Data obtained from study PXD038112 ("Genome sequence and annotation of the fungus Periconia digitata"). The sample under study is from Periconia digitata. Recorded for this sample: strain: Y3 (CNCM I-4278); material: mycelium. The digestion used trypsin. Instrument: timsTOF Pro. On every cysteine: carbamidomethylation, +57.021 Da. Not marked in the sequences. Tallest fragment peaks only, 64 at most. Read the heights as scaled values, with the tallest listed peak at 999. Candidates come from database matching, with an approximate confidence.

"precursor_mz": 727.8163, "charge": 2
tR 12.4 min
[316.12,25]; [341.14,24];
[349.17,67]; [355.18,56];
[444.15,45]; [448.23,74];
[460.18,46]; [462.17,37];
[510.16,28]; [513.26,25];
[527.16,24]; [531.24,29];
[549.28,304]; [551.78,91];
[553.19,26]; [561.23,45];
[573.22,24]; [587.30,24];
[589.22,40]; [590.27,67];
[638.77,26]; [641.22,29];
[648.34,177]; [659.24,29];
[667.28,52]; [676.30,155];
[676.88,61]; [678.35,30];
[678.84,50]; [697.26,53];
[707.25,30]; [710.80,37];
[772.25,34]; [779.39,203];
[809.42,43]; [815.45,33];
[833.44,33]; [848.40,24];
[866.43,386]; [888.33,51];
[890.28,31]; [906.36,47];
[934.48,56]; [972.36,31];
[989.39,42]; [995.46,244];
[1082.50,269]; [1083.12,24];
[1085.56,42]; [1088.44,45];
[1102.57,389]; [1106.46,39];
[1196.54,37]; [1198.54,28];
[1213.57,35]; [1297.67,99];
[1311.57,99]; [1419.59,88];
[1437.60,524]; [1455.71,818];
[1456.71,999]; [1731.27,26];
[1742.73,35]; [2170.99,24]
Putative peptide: SGNNSESMVTVDSK
Confidence: almost certain, 99%
Mods: none; Elemental formula: C56H95N17O26S; Share of listed intensity explained: 32%; Bond coverage: 9 of 13; Observed mass: 1453.618 Da; Peptide ends: one end was not made by the enzyme
Labelled peaks:
  349.17 y3
  448.23 y4
  460.18 b5
  549.28 y5
  589.22 b6
  590.27 y11-17^2
  648.34 y6
  779.39 y7
  848.40 y8-18
  866.43 y8
  888.33 b9-18
  906.36 b9
  989.39 b10-18
  995.46 y9
  1082.50 y10
  1088.44 b11-18
  1106.46 b11
  1196.54 y11